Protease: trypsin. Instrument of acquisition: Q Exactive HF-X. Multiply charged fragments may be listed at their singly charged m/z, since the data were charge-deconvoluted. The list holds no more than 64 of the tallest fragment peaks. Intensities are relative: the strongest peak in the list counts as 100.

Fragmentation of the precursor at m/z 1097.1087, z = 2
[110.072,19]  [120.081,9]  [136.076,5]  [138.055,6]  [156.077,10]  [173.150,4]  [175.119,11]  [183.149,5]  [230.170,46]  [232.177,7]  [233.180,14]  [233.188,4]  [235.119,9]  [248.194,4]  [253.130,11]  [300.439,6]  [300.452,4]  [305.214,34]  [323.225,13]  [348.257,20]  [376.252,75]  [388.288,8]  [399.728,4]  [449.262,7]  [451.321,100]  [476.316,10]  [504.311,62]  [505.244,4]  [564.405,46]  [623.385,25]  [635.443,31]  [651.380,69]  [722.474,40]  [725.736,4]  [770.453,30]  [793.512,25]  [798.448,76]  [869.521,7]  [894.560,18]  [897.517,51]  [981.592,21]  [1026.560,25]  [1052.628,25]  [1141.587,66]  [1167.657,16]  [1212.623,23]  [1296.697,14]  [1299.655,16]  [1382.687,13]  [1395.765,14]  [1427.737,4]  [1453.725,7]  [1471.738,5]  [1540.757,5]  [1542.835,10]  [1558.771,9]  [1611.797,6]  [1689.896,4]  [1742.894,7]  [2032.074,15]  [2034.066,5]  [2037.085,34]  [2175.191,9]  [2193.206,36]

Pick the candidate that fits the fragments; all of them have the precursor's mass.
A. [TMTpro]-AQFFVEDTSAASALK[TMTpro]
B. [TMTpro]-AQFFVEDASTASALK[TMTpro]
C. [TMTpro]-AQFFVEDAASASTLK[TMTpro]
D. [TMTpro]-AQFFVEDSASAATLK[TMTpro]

(B)
Looking at matched b and y ions, we get 21 for A, 25 for B, 18 for C and 18 for D.

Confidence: near certain, 99%
Labelled peaks: 451.321 [y1] | 564.405 [y2] | 635.443 [y3] | 722.474 [y4] | 793.512 [y5] | 894.560 [y6] | 981.592 [y7] | 1052.628 [y8] | 1167.657 [y9] | 1296.697 [y10] | 1395.765 [y11] | 1542.835 [y12] | 1689.896 [y13] | 376.252 [b1] | 504.311 [b2] | 651.380 [b3] | 798.448 [b4] | 897.517 [b5] | 1026.560 [b6] | 1141.587 [b7] | 1212.623 [b8] | 1299.655 [b9] | 1471.738 [b11] | 1558.771 [b12] | 1742.894 [b14] | 1382.687 [b10-18] | 1453.725 [b11-18] | 1540.757 [b12-18] | 1611.797 [b13-18] | 348.257 [a1] | 476.316 [a2] | 623.385 [a3] | 770.453 [a4] | 869.521 [a5] | 2193.206 [precursor] | 120.081 [F immonium] | 305.214 [tag ion]